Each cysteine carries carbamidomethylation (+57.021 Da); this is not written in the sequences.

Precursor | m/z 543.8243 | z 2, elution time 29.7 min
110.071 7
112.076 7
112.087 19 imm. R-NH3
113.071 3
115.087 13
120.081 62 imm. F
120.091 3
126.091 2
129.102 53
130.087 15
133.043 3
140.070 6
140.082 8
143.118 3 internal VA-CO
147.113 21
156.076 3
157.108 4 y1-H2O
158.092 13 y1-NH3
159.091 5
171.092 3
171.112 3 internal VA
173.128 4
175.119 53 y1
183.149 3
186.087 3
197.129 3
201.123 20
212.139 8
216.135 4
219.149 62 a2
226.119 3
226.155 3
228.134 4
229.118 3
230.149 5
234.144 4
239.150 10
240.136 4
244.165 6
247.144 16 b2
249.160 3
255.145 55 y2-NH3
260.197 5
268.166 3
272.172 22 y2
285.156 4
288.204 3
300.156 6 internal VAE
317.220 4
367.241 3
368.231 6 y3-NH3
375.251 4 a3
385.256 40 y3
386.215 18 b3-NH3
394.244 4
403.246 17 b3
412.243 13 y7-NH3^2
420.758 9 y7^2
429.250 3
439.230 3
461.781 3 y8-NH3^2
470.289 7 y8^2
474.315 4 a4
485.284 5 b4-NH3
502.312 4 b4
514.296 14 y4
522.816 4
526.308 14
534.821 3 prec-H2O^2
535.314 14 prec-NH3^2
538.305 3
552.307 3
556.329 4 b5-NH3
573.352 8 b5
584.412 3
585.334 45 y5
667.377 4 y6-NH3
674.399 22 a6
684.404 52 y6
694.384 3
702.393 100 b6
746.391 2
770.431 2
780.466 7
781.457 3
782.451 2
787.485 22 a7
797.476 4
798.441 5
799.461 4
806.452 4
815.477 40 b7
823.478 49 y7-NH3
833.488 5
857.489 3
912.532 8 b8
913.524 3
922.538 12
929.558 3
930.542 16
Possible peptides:
1. FVRVAELPR, 99%
Chemical formula: C50H83N15O12
Calculated monoisotopic mass: 1085.6346 Da
Precursor mass error: -0.5 ppm
Share of listed intensity explained: 69%
Bond coverage: 8 of 8
Measured neutral mass: 1085.634 Da

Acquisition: Spectra were acquired by HCD fragmentation. Material: synthetic peptides.